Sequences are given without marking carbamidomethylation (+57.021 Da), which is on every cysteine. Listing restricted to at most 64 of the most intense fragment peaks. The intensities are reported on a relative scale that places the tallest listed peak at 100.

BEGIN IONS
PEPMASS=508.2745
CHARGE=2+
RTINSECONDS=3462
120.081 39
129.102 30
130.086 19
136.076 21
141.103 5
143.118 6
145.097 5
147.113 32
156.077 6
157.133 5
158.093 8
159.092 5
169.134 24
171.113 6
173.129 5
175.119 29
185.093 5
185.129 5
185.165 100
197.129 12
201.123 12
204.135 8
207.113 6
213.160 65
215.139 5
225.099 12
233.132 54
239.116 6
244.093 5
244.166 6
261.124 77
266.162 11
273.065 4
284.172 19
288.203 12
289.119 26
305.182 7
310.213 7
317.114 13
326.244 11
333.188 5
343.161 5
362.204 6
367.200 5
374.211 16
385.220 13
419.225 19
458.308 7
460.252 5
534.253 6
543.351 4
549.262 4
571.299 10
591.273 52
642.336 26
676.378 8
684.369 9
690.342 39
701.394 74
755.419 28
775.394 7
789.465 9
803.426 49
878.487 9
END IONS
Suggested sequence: M[+15.9949]LLAWTHK
Confidence: 99%
Modified residues: oxidation on M1 | Molecular formula: C47H74N12O11S | Mass error: +2.3 ppm | Explained intensity: 31% | Bond coverage: 6 of 7 | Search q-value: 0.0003 | Protein: Pyridoxal kinase (PDXK, O00764) | Neutral mass: 1014.534 Da | Peptide ends: one end was not made by the enzyme
Peak identities:
ion	m/z
y1-18	129.10
y1-17	130.09
y1	147.11
W immonium	159.09
b2-64	197.13
a2	233.13
b2	261.12
y2-18	266.16
y2	284.17
b3-64	310.21
b3	374.21
y3	385.22
y4	571.30
y5	642.34
y6	755.42

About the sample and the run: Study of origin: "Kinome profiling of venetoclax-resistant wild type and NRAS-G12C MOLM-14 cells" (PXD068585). The sample derives from Homo sapiens. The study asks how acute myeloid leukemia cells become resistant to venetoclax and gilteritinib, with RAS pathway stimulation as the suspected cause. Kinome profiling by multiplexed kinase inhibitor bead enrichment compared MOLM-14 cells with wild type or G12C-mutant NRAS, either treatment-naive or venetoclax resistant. The sample: strain: MOLM-14; material: cells; genotype: NRAS G12C; extract: multiplexed kinase inhibitor bead enrichment. The proteins were cleaved with trypsin. Acquired on Q Exactive HF with HCD.